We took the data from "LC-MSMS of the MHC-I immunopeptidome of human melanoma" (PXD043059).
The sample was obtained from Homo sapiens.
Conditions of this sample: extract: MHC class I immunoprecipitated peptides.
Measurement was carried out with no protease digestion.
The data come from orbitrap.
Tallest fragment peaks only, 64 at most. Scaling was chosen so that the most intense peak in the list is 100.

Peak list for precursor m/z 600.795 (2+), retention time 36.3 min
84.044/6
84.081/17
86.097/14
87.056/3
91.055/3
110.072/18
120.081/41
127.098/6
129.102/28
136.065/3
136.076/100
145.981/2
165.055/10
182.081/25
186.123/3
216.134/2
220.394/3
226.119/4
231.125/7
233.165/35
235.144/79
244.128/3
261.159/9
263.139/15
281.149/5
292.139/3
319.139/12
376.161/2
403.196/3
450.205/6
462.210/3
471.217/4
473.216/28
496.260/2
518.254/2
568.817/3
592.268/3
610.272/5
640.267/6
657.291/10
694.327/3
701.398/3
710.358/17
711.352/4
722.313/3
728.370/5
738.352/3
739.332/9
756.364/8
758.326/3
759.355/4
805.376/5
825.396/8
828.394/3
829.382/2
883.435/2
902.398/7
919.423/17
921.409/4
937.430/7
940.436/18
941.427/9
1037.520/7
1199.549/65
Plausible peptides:
* FLDSKHPGHY (99%)
Elemental formula: C56H77N15O15 | Calculated mass: 1199.5724 Da | Matched intensity: 46% | Bond coverage: 7 of 9 | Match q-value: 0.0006 | Species: Homo sapiens
Peak identities:
* 182.081 = y1
* 319.139 = y2
* 376.161 = y3
* 473.216 = y4
* 610.272 = y5
* 825.396 = y7
* 261.159 = b2
* 728.370 = b6
* 518.254 = y9-H2O²⁺
* 710.358 = b6-H2O
* 233.165 = a2
* 216.134 = int SK
* 292.139 = int HPG
* 84.081 = immonium K-NH3
* 86.097 = immonium L/I
* 110.072 = immonium H
* 120.081 = immonium F
* 136.076 = immonium Y